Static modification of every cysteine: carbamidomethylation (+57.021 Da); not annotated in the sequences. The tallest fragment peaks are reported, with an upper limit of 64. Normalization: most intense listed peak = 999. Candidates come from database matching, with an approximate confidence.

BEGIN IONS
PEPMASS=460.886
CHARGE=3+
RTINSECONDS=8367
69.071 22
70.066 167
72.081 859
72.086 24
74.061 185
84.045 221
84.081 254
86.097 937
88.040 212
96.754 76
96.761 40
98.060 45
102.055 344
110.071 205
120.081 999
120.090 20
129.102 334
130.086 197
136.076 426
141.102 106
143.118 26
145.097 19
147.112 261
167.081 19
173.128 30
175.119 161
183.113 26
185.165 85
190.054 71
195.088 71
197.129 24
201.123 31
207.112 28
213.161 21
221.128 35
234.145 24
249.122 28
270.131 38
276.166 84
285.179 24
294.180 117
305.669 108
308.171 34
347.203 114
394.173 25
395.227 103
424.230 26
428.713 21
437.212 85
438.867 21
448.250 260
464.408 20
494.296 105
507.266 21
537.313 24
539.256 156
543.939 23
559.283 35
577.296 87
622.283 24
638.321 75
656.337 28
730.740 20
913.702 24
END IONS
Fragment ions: 147.112 y1 +K; 74.061 y1 2+; 294.180 y2 +F; 395.227 y3 +T; 494.296 y4 +V; 195.088 b2 +HG; 308.171 b3 +L; 437.212 b4 +E; 129.102 y1-H2O; 130.086 y1-NH3; 173.128 int(VT-CO); 183.113 int(VT-H2O); 201.123 int(VT); 221.128 int(TF-CO); 249.122 int(TF); 72.081 Imm-V; 84.045 Imm-E-H2O; 84.081 Imm-K-NH3; 86.097 Imm-L/I; 88.040 Imm-D; 102.055 Imm-E; 110.071 Imm-H; 120.081 Imm-F; 136.076 Imm-Y
Possible peptides:
1. HGLEDGDYVTFK - confident
Modified residues: none; Calculated monoisotopic mass: 1379.6357 Da; Bonds covered: 7 of 11; Measured neutral mass: 1379.636 Da; Order not shown by the fragments: H1-G2, D5-Y8

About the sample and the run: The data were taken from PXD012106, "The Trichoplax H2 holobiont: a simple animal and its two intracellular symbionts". The sample comes from Trichoplax sp. H2. Sample details: material: whole animals. Proteolysis was carried out with trypsin. MS instrument: Q Exactive | fragmentation: HCD.